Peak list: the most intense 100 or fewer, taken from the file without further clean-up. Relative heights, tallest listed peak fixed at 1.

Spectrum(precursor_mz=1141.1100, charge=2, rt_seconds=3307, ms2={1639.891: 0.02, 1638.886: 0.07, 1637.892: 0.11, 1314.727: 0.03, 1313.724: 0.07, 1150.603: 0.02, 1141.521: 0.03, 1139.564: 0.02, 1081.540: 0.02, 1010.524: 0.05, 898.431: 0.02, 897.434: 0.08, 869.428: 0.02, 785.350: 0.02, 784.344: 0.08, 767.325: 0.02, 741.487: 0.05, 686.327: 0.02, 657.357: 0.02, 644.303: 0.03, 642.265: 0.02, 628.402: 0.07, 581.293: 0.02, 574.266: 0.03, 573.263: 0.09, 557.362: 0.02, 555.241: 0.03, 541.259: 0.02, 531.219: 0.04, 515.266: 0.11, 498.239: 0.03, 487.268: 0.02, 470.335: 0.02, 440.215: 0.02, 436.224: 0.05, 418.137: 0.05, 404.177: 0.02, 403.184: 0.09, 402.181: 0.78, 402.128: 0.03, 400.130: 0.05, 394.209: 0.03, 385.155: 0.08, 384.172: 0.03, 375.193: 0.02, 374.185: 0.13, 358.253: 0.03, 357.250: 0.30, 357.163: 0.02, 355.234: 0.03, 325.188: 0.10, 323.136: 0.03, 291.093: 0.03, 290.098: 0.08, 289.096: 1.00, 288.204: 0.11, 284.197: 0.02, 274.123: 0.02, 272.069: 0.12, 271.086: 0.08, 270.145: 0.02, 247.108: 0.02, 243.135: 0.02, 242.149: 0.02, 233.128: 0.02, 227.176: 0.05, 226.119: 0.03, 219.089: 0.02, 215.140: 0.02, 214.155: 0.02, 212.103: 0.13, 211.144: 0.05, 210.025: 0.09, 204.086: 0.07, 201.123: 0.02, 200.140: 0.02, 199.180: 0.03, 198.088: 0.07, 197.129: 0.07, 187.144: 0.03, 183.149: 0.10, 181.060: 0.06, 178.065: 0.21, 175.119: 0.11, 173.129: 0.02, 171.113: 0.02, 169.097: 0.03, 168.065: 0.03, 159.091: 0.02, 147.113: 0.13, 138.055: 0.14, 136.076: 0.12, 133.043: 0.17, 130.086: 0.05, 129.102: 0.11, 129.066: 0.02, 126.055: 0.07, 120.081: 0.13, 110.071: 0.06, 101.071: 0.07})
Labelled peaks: 147.113 -> y1, 357.250 -> y3, 470.335 -> y4, 557.362 -> y5, 628.402 -> y6, 741.487 -> y7, 1313.724 -> y13, 1637.892 -> y16, 289.096 -> b2, 402.181 -> b3, 515.266 -> b4, 644.303 -> b5, 129.102 -> y1-H2O, 130.086 -> y1-NH3, 271.086 -> b2-H2O, 272.069 -> b2-NH3, 384.172 -> b3-H2O, 385.155 -> b3-NH3, 498.239 -> b4-NH3, 133.043 -> a1, 374.185 -> a3, 487.268 -> a4, 173.129 -> int. IS-CO, 183.149 -> int. IP-CO, 199.180 -> int. II-CO, 201.123 -> int. IS, 211.144 -> int. IP, 212.103 -> int. PN, 214.155 -> int. QI-CO, 215.140 -> int. IE-CO, 227.176 -> int. II, 242.149 -> int. QI, 243.135 -> int. IE, 325.188 -> int. PNI, 355.234 -> int. QII, 541.259 -> int. PNISE, 101.071 -> imm. Q, 290.098 -> b2 isotope, 358.253 -> y3 isotope, 403.184 -> b3 isotope, 1314.727 -> y13 isotope, 1638.886 -> y16 isotope, 1639.891 -> y16 2nd isotope
Proposed peptide: C(cam)QIIEPNISEGGEIIASIPIK - 99%
Formula: C100H169N25O33S
Calculated mass: 2280.2035 Da
Backbone bonds with an ion: 11 of 20
Source protein: Hydrocephalus-inducing protein homolog (HYDIN, Q4G0P3)
Position in protein: 3138-3158
Observed mass: 2280.205 Da
Order taken from the database: C1-Q2, P6-I8, S9-I14, P19-I20

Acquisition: The biological source of the sample is Homo sapiens. Sample details: material: ejaculated spermatozoa. Digestion of the proteins employed trypsin. Fragmented by HCD.